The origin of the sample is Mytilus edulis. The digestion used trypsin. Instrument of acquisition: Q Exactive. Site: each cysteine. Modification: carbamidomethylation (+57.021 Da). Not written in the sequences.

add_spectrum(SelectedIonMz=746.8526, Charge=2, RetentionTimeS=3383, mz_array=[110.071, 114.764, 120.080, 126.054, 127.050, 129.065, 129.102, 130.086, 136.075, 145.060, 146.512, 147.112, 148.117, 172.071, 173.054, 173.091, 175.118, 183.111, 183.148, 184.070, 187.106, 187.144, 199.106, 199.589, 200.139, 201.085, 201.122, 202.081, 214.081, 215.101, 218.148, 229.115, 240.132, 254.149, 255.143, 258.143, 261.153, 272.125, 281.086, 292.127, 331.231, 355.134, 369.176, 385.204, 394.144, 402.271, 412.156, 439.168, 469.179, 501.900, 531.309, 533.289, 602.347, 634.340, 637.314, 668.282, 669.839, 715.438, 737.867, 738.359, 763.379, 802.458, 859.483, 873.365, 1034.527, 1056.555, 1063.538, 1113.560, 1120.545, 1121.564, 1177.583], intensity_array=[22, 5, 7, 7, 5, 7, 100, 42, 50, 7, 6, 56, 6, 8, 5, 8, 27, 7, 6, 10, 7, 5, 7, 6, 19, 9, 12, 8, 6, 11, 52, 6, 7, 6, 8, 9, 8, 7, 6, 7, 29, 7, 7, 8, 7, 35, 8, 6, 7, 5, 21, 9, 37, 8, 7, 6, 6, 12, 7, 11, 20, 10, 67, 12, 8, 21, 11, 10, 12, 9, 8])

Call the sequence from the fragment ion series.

The precursor m/z of 746.8526 at charge 2+ translates to a neutral mass of 1491.691 Da.

y ions in order from the C-terminus, measured from water plus a proton (19.018):
y1 147.112: +128.094 = K
y2 218.148: +71.036 = A
y3 331.231: +113.083 = L/I
y4 402.271: +71.040 = A
y5 531.309: +129.038 = E
y6 602.347: +71.038 = A
y7 715.438: +113.091 = L/I
y8 802.458: +87.020 = S
y9 859.483: +57.025 = G
y11 1063.538: +204.055 = maybe G + M(+15.99); order not shown
y ion 1177.583: +114.045 = a gap consistent with N, or G + G
Taking the last y ion from MH+ leaves 315.11 = maybe E + W; order not shown

b ladder as read from the N-terminus, with a proton (1.007) as the base:
b2 145.060: +144.053 = maybe G + S; order not shown
b3 202.081: +57.021 = G

Given the precursor mass, the b ion at 202.081 and the y ion at 1177.583 break bonds that are 114.04 apart: a gap consistent with N, or G + G

What the steps support is [gap 144.053]G[gap 114.04][gap 114.045][gap 204.055]GSLAEALAK; they leave the rest open. Any L could be I.

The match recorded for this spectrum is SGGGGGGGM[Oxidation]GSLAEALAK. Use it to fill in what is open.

- SG: calculated 144.053, observed 144.053
- GG: calculated 114.043, observed 114.04
- GG: calculated 114.043, observed 114.045
- GM[Oxidation]: calculated 204.057, observed 204.055
Whole peptide: calculated 1491.699 Da, measured 1491.691.

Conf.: high, 90%
What each peak is:
127.050	b2-H2O
129.102	y1-H2O
130.086	y1-NH3
145.060	b2
147.112	y1
148.117	y1 13C
172.071	int GGG
173.091	int AE-CO
184.070	b3-H2O
200.139	y2-H2O
201.085	int AE
201.122	y2-NH3
202.081	b3
218.148	y2
240.132	int GSL-H2O
258.143	int GSL
272.125	int AEA
331.231	y3
355.134	b6-H2O
385.204	int LAEA
402.271	y4
412.156	b7-H2O
469.179	b8-H2O
531.309	y5
602.347	y6
637.314	y15-H2O²⁺
715.438	y7
802.458	y8
859.483	y9
1056.555	y12-CH4SO
1063.538	y11
1177.583	y13